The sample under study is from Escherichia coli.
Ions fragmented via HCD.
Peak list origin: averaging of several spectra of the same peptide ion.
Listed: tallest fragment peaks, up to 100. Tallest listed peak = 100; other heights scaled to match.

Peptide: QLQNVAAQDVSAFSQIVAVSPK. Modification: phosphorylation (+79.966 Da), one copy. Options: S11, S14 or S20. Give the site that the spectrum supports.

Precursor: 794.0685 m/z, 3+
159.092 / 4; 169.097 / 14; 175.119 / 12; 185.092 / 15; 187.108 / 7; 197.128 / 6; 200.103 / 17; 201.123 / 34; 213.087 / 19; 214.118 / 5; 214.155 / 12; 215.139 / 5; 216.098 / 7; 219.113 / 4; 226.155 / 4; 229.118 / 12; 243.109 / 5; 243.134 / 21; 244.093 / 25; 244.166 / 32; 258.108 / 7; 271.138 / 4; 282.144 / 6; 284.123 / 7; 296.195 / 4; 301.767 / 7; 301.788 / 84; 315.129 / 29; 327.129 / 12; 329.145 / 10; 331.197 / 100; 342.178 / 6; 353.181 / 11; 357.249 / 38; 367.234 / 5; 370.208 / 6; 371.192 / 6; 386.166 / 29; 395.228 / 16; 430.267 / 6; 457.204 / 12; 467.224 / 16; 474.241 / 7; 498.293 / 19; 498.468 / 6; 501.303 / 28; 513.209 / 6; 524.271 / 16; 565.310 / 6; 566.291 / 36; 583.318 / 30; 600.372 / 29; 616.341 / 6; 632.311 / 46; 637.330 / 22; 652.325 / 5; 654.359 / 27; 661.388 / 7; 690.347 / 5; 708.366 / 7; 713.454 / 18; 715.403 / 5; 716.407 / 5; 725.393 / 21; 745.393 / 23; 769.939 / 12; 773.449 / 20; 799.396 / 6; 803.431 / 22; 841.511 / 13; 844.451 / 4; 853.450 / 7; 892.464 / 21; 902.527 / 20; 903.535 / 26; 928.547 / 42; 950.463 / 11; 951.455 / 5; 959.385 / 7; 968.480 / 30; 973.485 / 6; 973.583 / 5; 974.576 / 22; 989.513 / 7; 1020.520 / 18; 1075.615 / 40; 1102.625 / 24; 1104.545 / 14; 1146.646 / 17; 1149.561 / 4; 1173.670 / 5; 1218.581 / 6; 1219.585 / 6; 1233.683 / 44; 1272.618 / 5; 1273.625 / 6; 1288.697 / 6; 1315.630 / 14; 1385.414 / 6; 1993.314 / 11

The site turns out to be S11: QLQNVAAQDVS(ph)AFSQIVAVSPK. The signal assigned to y9 at 928.547, y10 at 1075.615 and y11 at 1146.646 is compatible with S11 and not with S14. A modification at S11 accounts for y3 at 331.197, y9 at 928.547 and y10 at 1075.615, whereas one at S20 does not.

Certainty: 99%
Peaks accounted for: a2 at 214.155, y2-18 at 226.155, y2 at 244.166, int AAQ at 271.138, int AQD at 315.129, y3 at 331.197, int QNV at 342.178, b3-17 at 353.181, b3 at 370.208, int AAQD at 386.166, y4 at 430.267, b4-17 at 467.224, y5 at 501.303, b5-18 at 565.310, b5-17 at 566.291, b5 at 583.318, y6 at 600.372, b6-17 at 637.330, b6 at 654.359, b7-17 at 708.366, y7 at 713.454, b7 at 725.393, y8 at 841.511, b8 at 853.450, y9 at 928.547, b9-18 at 950.463, b9-17 at 951.455, b9 at 968.480, y10 at 1075.615, y11 at 1146.646